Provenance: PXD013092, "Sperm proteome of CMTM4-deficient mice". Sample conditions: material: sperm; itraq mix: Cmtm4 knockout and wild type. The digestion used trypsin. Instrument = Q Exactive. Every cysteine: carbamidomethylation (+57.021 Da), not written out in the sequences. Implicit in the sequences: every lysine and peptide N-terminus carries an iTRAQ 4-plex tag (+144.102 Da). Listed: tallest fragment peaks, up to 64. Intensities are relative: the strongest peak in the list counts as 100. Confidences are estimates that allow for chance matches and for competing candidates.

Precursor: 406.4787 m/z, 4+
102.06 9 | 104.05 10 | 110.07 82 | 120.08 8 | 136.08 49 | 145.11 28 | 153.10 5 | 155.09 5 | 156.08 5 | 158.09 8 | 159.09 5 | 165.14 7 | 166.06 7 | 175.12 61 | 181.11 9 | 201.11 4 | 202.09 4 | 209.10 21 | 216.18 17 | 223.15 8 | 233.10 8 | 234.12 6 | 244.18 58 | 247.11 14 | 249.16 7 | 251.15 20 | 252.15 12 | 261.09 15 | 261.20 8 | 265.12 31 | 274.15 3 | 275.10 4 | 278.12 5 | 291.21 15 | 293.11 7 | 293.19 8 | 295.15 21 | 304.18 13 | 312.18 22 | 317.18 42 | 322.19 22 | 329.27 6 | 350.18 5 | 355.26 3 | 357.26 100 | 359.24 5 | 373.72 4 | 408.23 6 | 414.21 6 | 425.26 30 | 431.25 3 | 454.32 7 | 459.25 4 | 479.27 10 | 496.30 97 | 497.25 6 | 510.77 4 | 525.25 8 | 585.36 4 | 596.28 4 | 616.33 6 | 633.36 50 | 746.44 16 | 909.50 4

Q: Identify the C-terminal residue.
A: Arginine (R).

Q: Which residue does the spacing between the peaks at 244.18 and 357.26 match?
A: The peaks are 113.08 apart, matching leucine or isoleucine (L/I) with residue mass 113.08.

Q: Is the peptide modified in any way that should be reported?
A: No reportable modification.

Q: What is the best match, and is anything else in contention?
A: VIPMEYLHAIHR
Probability correct: 0.99

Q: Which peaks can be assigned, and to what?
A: {"b2": 357.26, "y4": 496.30, "imm(H)": 110.07, "y1": 175.12, "b1": 244.18, "y5": 633.36, "imm(Y)": 136.08, "y5^2": 317.18, "internal EY-28": 265.12, "y3": 425.26, "tag ion": 145.11, "internal LHA": 322.19, "y2": 312.18, "y2-17": 295.15, "internal HA": 209.10, "internal LH": 251.15, "a1": 216.18, "y6": 746.44, "internal ME": 261.09, "y4-17": 479.27, "imm(M)": 104.05, "imm(E)": 102.06, "internal HA-28": 181.11, "internal ME-28": 233.10, "internal LH-28": 223.15, "y1-17": 158.09, "internal EY": 293.11, "b3": 454.32, "y3-17": 408.23, "a2": 329.27, "y5-17": 616.33, "internal YLH": 414.21, "internal HAIH": 459.25, "y6^2": 373.72, "internal EY-18": 275.10, "b4": 585.36, "y8-18^2": 510.77, "y7": 909.50}

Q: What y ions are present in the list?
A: y1, y2, y3, y4, y5, y6 and y7.